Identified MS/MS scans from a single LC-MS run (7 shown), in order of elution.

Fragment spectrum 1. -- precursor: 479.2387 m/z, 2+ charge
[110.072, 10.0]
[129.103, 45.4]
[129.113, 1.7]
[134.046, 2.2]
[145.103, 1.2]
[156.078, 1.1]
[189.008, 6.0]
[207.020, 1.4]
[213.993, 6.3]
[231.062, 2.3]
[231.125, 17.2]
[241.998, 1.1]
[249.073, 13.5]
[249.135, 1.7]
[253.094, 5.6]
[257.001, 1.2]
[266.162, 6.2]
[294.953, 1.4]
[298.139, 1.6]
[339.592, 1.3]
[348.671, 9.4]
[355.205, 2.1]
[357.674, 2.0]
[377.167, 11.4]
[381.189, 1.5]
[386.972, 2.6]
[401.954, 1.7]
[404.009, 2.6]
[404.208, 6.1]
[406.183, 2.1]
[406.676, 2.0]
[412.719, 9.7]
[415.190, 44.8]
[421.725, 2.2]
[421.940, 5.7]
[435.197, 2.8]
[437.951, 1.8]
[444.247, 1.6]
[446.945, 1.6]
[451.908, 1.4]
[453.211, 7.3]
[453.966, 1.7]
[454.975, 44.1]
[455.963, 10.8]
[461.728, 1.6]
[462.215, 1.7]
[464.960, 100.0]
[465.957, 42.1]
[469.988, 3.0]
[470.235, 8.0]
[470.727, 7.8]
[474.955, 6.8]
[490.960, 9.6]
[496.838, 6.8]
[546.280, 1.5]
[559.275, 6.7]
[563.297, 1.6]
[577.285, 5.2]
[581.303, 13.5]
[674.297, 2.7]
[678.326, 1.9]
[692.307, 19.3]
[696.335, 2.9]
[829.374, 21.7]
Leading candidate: KHDSIKDD (very high, 99%)
Matched intensity: 37%; Protein match: Protein kinase C zeta type (PRKCZ, Q05513); Position in protein: 220-227
Peak annotations:
134.046 → y_1+
249.073 → y_2+
377.167 → y_3+
577.285 → y_5+
692.307 → y_6+
829.374 → y_7+
415.190 → y_7++
266.162 → b_2+
381.189 → b_3+
581.303 → b_5+
355.205 → b_6++
412.719 → b_7++
231.062 → y_2-H2O+
559.275 → y_5-H2O+
674.297 → y_6-H2O+
406.183 → y_7-H2O++
406.676 → y_7-NH3++
249.135 → b_2-NH3+
563.297 → b_5-H2O+
404.208 → b_7-NH3++
470.235 → prec-H2O++
470.727 → prec-NH3++
444.247 → internal DSIK
453.211 → internal HDSI
110.072 → immonium H

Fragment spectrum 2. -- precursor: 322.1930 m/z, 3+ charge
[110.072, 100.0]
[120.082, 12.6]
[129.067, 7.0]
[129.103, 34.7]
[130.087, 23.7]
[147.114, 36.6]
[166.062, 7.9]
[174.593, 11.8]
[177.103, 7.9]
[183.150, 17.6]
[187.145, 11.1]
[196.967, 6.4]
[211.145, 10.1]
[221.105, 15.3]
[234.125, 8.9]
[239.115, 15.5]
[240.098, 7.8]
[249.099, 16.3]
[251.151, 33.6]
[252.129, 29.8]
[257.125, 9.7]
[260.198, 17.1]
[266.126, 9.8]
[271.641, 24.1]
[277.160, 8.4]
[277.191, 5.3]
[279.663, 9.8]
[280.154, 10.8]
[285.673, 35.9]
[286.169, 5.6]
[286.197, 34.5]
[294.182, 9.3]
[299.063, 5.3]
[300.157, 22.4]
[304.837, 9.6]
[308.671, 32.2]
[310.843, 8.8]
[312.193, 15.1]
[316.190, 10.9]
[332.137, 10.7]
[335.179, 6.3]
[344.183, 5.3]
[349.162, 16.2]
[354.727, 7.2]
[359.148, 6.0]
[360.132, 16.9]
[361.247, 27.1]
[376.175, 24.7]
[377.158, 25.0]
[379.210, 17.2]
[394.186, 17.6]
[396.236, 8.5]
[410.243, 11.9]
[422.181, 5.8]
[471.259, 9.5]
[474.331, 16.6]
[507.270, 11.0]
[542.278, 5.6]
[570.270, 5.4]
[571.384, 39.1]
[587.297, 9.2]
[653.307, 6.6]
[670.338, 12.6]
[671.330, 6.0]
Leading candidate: QQHPLTLK (very high, 99%)
Matched intensity: 53%; Protein match: Protein kinase C zeta type (PRKCZ, Q05513); Position in protein: 52-59
Peak annotations:
147.114 → y_1+
260.198 → y_2+
361.247 → y_3+
474.331 → y_4+
571.384 → y_5+
286.197 → y_5++
354.727 → y_6++
257.125 → b_2+
394.186 → b_3+
129.103 → y_1-H2O+
130.087 → y_1-NH3+
277.191 → y_5-H2O++
410.243 → y_7-NH3++
239.115 → b_2-H2O+
240.098 → b_2-NH3+
376.175 → b_3-H2O+
377.158 → b_3-NH3+
587.297 → b_5-NH3+
344.183 → b_6-H2O++
316.190 → prec-H2O+++
183.150 → internal PL-CO
211.145 → internal PL
266.126 → internal QH
294.182 → internal PLT-H2O
312.193 → internal PLT
110.072 → immonium H

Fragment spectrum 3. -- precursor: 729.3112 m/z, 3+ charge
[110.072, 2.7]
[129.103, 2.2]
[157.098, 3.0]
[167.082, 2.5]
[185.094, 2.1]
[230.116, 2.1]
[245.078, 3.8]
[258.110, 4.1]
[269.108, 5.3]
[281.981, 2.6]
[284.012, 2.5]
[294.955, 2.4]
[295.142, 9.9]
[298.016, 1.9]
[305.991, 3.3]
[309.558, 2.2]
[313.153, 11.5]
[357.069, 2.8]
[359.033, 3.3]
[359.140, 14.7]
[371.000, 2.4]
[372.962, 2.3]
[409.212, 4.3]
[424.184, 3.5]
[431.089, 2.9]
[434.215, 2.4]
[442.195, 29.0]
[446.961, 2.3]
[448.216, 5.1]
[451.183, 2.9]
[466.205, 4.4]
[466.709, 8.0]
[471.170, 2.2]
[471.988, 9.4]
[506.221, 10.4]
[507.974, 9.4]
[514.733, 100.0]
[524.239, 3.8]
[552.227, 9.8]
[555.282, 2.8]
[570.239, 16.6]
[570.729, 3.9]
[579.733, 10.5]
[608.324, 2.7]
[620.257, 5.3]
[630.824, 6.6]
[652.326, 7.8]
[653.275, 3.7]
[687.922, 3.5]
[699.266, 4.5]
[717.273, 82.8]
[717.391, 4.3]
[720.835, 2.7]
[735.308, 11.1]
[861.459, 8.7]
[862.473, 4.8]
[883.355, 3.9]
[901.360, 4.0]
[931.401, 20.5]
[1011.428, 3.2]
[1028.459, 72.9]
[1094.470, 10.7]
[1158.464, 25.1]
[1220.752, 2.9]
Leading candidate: HMDSVM(ox)PSQEPPVDDKNED (high, 90%)
Matched intensity: 80%; Protein match: Protein kinase C zeta type (PRKCZ, Q05513); Position in protein: 183-201
Peak annotations:
620.257 → y_5+
931.401 → y_8+
466.205 → y_8++
1028.459 → y_9+
514.733 → y_9++
269.108 → b_2+
471.170 → b_4+
570.239 → b_5+
717.273 → b_6+
359.140 → b_6++
901.360 → b_8+
451.183 → b_8++
1158.464 → b_10+
579.733 → b_10++
245.078 → y_2-H2O+
1011.428 → y_9-NH3+
506.221 → y_9-NH3++
552.227 → b_5-H2O+
653.275 → b_6-CH4SO+
699.266 → b_6-H2O+
883.355 → b_8-H2O+
1094.470 → b_10-CH4SO+
570.729 → b_10-H2O++
157.098 → internal PS-CO
167.082 → internal PS-H2O
185.094 → internal PS
230.116 → internal QE-CO
258.110 → internal QE
295.142 → internal PSQ-H2O
313.153 → internal PSQ
409.212 → internal PPVD
442.195 → internal PSQE
524.239 → internal PPVDD
555.282 → internal PVDDK
110.072 → immonium H

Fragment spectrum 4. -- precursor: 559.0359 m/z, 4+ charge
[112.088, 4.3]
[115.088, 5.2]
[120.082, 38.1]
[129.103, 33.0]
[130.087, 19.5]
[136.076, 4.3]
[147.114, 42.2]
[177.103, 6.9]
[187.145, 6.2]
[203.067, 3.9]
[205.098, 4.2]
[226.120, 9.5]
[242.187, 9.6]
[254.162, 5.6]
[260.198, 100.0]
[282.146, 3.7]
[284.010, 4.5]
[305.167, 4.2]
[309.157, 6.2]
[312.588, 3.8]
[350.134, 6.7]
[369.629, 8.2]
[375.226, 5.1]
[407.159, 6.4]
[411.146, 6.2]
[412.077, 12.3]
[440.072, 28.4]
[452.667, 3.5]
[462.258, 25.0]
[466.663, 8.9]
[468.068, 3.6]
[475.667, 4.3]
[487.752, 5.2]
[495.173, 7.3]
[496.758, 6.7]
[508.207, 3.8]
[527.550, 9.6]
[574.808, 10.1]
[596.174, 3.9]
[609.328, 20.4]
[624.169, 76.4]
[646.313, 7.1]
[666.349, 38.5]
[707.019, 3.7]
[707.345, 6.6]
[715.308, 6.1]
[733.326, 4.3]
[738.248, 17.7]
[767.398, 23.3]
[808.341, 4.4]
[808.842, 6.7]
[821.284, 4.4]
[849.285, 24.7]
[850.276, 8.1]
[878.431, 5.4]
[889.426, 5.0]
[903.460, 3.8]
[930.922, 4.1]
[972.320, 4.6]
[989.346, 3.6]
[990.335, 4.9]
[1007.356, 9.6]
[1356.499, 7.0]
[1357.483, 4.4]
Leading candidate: KDPKERLGC(cam)RPQTGFSDIK via the M+1 peak (high, 85%)
Matched intensity: 56%; Protein match: Protein kinase C zeta type (PRKCZ, Q05513); Position in protein: 495-513
Peak annotations:
147.114 → y_1+
260.198 → y_2+
375.226 → y_3+
462.258 → y_4+
609.328 → y_5+
305.167 → y_5++
666.349 → y_6+
767.398 → y_7+
496.758 → y_9++
574.808 → y_10++
129.103 → y_1-H2O+
130.087 → y_1-NH3+
242.187 → y_2-H2O+
878.431 → y_8-NH3+
487.752 → y_9-H2O++
646.313 → y_11-NH3++
226.120 → b_2-H2O+
177.103 → internal GF-CO
203.067 → internal SD
205.098 → internal GF
254.162 → internal RP
350.134 → internal FSD
407.159 → internal GFSD
112.088 → immonium R-NH3
120.082 → immonium F

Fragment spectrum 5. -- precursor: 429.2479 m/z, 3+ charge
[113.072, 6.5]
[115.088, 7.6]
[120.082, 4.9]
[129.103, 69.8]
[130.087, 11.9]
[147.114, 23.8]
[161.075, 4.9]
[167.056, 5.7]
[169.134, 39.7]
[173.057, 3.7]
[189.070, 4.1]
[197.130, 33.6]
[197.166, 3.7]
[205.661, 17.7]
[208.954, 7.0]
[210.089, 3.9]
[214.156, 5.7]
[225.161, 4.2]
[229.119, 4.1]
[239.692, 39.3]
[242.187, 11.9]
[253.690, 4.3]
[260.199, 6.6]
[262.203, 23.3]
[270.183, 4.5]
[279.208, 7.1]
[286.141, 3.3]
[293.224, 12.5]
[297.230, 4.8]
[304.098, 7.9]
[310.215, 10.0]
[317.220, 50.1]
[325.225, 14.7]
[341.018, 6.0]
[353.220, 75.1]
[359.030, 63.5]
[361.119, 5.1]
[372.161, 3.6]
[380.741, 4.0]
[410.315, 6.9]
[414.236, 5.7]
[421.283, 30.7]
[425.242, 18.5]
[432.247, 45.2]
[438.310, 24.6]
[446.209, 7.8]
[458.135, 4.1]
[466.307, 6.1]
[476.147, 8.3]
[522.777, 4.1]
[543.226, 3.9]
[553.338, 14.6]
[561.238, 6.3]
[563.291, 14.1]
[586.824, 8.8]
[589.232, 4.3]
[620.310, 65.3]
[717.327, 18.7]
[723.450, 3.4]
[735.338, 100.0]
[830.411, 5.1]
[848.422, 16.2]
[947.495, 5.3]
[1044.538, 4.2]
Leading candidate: LKPVIDGMDGIK (very high, 99%)
Matched intensity: 72%; Protein match: Protein kinase C zeta type (PRKCZ, Q05513); Position in protein: 231-242
Peak annotations:
147.114 → y_1+
260.199 → y_2+
317.220 → y_3+
432.247 → y_4+
563.291 → y_5+
620.310 → y_6+
735.338 → y_7+
848.422 → y_8+
947.495 → y_9+
1044.538 → y_10+
522.777 → y_10++
586.824 → y_11++
242.187 → b_2+
438.310 → b_4+
723.450 → b_7+
129.103 → y_1-H2O+
130.087 → y_1-NH3+
414.236 → y_4-H2O+
717.327 → y_7-H2O+
830.411 → y_8-H2O+
225.161 → b_2-NH3+
421.283 → b_4-NH3+
353.220 → b_7-H2O++
410.315 → a_4+
161.075 → internal GM-CO
169.134 → internal PV-CO
173.057 → internal DG
189.070 → internal GM
197.130 → internal PV
229.119 → internal ID
286.141 → internal IDG
304.098 → internal DGM
310.215 → internal PVI
325.225 → internal KPV
361.119 → internal GMDG
425.242 → internal PVID

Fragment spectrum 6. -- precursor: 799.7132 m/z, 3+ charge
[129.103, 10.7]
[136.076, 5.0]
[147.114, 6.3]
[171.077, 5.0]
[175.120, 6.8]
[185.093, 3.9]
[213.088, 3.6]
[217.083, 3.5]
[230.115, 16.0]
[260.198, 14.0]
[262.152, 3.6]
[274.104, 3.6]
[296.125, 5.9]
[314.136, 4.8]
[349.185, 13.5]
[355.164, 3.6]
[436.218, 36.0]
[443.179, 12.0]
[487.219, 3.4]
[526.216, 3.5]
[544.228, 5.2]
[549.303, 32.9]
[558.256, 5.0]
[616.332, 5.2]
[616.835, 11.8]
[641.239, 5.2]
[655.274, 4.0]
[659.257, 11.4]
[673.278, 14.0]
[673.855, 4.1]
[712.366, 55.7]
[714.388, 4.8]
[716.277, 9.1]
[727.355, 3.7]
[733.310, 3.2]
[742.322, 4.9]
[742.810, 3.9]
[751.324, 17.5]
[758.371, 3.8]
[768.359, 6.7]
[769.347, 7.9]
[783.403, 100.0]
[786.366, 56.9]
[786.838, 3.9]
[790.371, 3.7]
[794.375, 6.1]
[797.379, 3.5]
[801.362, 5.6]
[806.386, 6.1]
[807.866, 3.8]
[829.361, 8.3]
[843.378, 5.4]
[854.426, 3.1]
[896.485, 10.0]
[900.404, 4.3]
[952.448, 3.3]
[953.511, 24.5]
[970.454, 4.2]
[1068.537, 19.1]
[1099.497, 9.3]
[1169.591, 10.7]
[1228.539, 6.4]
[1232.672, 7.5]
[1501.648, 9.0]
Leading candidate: KNEDADLPSEETDGIAYISSSR (very high, 99%)
Matched intensity: 79%; Protein match: Protein kinase C zeta type (PRKCZ, Q05513); Position in protein: 198-219
Peak annotations:
175.120 → y_1+
262.152 → y_2+
349.185 → y_3+
436.218 → y_4+
549.303 → y_5+
712.366 → y_6+
783.403 → y_7+
896.485 → y_8+
953.511 → y_9+
1068.537 → y_10+
1169.591 → y_11+
806.386 → y_15++
487.219 → b_4+
558.256 → b_5+
673.278 → b_6+
786.366 → b_7+
970.454 → b_9+
1099.497 → b_10+
1228.539 → b_11+
1501.648 → b_14+
751.324 → b_14++
807.866 → b_15++
843.378 → b_16++
797.379 → y_15-H2O++
355.164 → b_3-NH3+
655.274 → b_6-H2O+
768.359 → b_7-H2O+
769.347 → b_7-NH3+
952.448 → b_9-H2O+
742.322 → b_14-H2O++
742.810 → b_14-NH3++
758.371 → a_7+
185.093 → internal PS
217.083 → internal SE
274.104 → internal TDG
296.125 → internal PSE-H2O
314.136 → internal PSE
443.179 → internal PSEE
544.228 → internal PSEET
659.257 → internal PSEETD
136.076 → immonium Y

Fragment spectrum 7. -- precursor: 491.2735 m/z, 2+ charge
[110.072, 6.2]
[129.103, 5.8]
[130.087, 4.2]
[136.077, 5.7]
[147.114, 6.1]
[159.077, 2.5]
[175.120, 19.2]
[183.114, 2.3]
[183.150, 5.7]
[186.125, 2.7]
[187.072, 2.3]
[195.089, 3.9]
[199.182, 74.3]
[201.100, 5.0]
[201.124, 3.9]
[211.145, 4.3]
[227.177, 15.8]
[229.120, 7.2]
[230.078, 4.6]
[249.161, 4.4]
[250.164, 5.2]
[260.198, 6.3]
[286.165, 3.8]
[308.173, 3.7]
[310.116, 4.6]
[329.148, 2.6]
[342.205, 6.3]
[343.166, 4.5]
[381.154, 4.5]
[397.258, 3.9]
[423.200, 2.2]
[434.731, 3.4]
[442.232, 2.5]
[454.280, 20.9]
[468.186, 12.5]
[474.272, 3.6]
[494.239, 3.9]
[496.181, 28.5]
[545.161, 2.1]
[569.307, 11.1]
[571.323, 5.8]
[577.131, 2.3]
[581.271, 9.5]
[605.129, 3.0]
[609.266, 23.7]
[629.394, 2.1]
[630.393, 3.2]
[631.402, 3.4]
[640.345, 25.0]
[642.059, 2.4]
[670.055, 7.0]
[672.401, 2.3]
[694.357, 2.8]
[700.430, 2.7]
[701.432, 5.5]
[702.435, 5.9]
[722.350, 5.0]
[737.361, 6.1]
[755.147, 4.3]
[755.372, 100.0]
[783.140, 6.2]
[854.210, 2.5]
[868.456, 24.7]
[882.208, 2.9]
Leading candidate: LLDADGHIK (very high, 99%)
Matched intensity: 63%; Protein match: Protein kinase C zeta type (PRKCZ, Q05513); Position in protein: 383-391
Peak annotations:
147.114 → y_1+
260.198 → y_2+
397.258 → y_3+
454.280 → y_4+
569.307 → y_5+
640.345 → y_6+
755.372 → y_7+
868.456 → y_8+
434.731 → y_8++
227.177 → b_2+
342.205 → b_3+
722.350 → b_7+
129.103 → y_1-H2O+
130.087 → y_1-NH3+
737.361 → y_7-H2O+
199.182 → a_2+
694.357 → a_7+
159.077 → internal DA-CO
187.072 → internal DA
195.089 → internal GH
201.124 → internal LD-CO
229.120 → internal LD
308.173 → internal GHI
310.116 → internal DGH
381.154 → internal ADGH
423.200 → internal DGHI
110.072 → immonium H

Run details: The sample analysed here came from Homo sapiens. Precursors were fragmented using HCD.